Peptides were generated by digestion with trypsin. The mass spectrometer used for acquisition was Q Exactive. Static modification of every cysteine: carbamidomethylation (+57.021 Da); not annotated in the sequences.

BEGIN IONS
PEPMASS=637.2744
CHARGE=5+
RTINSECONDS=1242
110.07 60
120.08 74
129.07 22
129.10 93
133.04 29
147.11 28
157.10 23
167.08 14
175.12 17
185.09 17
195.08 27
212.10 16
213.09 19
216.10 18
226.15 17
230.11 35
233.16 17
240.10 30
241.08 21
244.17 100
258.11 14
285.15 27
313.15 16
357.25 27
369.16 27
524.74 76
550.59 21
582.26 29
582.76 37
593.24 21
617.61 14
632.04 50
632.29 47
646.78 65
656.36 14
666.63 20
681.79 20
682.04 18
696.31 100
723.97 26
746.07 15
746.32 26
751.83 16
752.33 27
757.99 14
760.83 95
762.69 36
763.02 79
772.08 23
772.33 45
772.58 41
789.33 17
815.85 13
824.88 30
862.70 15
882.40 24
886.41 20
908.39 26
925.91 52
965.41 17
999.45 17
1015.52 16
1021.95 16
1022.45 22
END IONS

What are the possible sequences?
* PSQFHGEQCNFSDKEVEDCVSNRPCR (almost certain, 99%)

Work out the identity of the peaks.
175.12 = y1 | 524.74 = y8++ | 582.26 = y9++ | 646.78 = y10++ | 696.31 = y11++ | 760.83 = y12++ | 824.88 = y13++ | 882.40 = y14++ | 925.91 = y15++ | 617.61 = y15+++ | 999.45 = y16++ | 666.63 = y16+++ | 757.99 = y18+++ | 862.70 = y21+++ | 908.39 = y22+++ | 185.09 = b2 | 313.15 = b3 | 593.24 = b10++ | 751.83 = y12-H2O++ | 167.08 = b2-H2O | 157.10 = a2 | 216.10 = SQ internal | 230.11 = EQ-CO internal | 240.10 = EQ-H2O internal | 258.11 = EQ internal | 110.07 = imm(H) | 120.08 = imm(F) | 133.04 = imm(C(cam)) | 582.76 = y9++ iso1 | 752.33 = y12-H2O++ iso1

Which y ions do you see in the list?
y1, y8, y9, y10, y11, y12, y13, y14, y15, y16, y18, y21 and y22.

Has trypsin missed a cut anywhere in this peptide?
Missed sites: 1, after K14.